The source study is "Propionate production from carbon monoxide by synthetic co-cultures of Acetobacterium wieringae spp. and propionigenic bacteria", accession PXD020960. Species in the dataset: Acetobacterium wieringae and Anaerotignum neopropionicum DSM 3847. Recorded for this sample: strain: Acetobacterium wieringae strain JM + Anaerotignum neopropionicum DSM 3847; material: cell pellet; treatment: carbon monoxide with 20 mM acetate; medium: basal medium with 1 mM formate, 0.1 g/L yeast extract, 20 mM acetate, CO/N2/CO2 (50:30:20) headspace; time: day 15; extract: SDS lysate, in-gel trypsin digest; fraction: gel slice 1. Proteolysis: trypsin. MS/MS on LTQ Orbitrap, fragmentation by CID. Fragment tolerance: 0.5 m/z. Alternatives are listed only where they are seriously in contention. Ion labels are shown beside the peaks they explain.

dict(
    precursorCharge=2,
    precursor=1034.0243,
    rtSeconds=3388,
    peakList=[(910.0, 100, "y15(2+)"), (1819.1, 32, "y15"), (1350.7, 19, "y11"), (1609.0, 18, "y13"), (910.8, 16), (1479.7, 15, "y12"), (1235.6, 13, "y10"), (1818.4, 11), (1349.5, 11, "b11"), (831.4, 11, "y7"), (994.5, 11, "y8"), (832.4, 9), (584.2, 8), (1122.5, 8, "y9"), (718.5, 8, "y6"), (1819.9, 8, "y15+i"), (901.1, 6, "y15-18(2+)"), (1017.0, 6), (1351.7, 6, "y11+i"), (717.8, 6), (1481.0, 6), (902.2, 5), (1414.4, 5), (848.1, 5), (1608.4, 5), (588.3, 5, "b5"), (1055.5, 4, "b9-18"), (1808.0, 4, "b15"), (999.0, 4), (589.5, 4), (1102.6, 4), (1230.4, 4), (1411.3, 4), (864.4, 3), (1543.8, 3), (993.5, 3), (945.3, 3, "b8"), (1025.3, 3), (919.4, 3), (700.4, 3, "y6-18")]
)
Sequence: TM[Oxidation]PLEEDLQYLETDLLK
Est. probability: 90%
Next best: none found
Modified residues: oxidation on M2 | Chemical formula: C91H147N19O33S | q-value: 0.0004 | Protein: Aspartate--tRNA ligase (aspS, A0ABY6HAA5) | Species: Acetobacterium wieringae | Observed mass: 2066.034 Da | Cleavage: one end was not made by the enzyme